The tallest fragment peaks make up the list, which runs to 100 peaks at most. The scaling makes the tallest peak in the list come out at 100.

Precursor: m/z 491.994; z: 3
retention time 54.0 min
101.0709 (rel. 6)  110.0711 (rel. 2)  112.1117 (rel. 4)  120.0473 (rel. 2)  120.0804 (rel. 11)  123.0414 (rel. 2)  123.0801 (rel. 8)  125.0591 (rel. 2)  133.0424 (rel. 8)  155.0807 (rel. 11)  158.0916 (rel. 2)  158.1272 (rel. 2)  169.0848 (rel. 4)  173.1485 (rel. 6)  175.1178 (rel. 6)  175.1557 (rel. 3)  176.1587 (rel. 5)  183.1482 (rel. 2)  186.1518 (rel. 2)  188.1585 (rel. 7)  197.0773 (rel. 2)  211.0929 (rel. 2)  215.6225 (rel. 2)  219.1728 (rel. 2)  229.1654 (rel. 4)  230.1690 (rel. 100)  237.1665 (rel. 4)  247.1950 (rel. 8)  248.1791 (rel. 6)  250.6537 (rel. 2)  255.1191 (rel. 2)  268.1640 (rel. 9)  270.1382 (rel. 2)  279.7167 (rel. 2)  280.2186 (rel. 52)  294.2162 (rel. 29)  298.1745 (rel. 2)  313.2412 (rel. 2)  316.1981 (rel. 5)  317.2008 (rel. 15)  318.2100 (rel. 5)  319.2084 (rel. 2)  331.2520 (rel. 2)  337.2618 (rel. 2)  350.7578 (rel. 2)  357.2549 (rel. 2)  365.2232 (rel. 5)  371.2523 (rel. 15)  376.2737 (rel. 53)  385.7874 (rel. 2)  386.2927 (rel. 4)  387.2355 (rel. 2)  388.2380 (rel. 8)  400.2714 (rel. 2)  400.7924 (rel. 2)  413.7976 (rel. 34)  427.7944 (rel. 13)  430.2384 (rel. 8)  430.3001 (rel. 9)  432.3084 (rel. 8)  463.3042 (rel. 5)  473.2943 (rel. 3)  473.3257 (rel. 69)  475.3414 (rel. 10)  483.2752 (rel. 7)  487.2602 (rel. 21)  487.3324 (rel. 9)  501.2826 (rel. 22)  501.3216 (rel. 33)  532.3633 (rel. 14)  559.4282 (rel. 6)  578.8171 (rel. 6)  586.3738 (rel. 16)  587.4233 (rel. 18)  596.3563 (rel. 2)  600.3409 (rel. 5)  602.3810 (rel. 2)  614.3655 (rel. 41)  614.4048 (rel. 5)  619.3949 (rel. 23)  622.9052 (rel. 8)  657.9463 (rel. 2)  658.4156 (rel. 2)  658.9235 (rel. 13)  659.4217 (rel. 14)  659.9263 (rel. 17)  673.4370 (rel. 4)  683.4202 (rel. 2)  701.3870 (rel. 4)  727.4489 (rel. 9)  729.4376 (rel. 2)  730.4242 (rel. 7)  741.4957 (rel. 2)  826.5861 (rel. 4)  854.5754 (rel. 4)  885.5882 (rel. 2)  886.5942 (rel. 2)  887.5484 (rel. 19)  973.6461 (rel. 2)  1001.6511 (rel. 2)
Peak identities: 376.2737 [y_1+ +K[+229.1629]], 473.3257 [y_2+ +P], 237.1665 [y_2++], 887.5484 [y_6+], 587.4233 [b_1+ +[+229.1629]-K[+229.1629]], 294.2162 [b_1++], 741.4957 [b_3+ +PG], 371.2523 [b_3++], 854.5754 [b_4+ +I], 427.7944 [b_4++], 1001.6511 [b_5+ +F], 602.3810 [y_3-H2O+], 387.2355 [y_5-NH3++], 559.4282 [a_1+], 826.5861 [a_4+], 268.1640 [int. PGI], 120.0804 [imm. F], 230.1690 [tag ion]
Peptide: [+229.1629]-K[+229.1629]PGIFPK[+229.1629]
Match probability: 0.95
PTMs: a TMT 6/10/11-plex tag on the N-terminus, a TMT 6/10/11-plex tag on K1 and a TMT 6/10/11-plex tag on K7
Molecular formula: C63[13C]12H123N12[15N]3O14
Share of listed intensity explained: 38%
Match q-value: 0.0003

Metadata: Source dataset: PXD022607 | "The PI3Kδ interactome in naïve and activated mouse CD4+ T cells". The sample was obtained from Mus musculus. The sample: material: CD4+ T cell blasts; extract: streptavidin affinity purification; mixed: p110δ-AviTag vs control pull-down, unstimulated vs TCR-stimulated. The protease used was trypsin. Mass spectrometer: Q Exactive Plus. Fragmentation method: HCD.